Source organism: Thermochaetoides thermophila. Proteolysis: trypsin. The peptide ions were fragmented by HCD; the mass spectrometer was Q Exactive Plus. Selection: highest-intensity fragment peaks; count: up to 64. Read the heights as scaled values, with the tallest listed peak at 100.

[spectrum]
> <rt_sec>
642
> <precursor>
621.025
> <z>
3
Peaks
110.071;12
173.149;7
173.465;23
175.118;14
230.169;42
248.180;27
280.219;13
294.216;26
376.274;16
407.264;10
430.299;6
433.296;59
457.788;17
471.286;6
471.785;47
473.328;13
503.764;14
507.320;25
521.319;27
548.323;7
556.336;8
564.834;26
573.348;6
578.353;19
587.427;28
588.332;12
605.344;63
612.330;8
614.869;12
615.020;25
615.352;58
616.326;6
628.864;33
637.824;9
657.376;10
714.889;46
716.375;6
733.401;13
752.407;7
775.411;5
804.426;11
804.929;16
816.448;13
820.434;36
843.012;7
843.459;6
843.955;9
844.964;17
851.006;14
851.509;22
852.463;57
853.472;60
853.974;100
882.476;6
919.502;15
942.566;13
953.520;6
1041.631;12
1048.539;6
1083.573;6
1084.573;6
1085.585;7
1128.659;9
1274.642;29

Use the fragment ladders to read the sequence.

The precursor ion at m/z 621.025 carries charge 3+, so its neutral mass is 1860.053 Da.

y-ion ladder, read starting at the C-terminus, from H2O plus a proton (19.018):
y1 376.274: +357.256 = K(+229.16)
y2 433.296: +57.022 = G
y3 548.323: +115.027 = D
y4 605.344: +57.021 = G
y5 733.401: +128.057 = Q
y6 820.434: +87.033 = S
y7 919.502: +99.068 = V
y8 1048.539: +129.037 = E
y10 1274.642: +226.103 = perhaps E + P (order unknown)
Subtracting the last y ion from MH+: 586.42 = K(+229.16) with the terminal +229.16

In the b series, reading runs from the N-terminus and begins at a proton (1.007):
b1 587.427: +586.420 = K(+229.16) with the terminal +229.16
b? 942.566: +355.139 = a stretch that the mass alone does not identify
b? 1041.631: +99.065 = V
b? 1128.659: +87.028 = S

These steps get as far as (tmt)-K(tmt)[gap 226.103]EVSQGDGK(tmt), leaving the gaps open.

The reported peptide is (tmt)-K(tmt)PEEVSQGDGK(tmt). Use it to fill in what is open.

226.103 Da is PE, whose residues add up to 226.095.
The whole peptide comes to 1860.056 Da, against 1860.053 measured.

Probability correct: 99%
What each peak is:
  376.274 y1
  433.296 y2
  548.323 y3
  605.344 y4
  733.401 y5
  820.434 y6
  919.502 y7
  1048.539 y8
  1274.642 y10
  637.824 y10++
  587.427 b1
  294.216 b1++
  407.264 b3++
  942.566 b4
  471.785 b4++
  1041.631 b5
  521.319 b5++
  1128.659 b6
  564.834 b6++
  628.864 b7++
  657.376 b8++
  714.889 b9++
  716.375 y5-NH3
  615.020 precursor-H2O+++
  615.352 precursor-NH3+++
  230.169 cleaved tag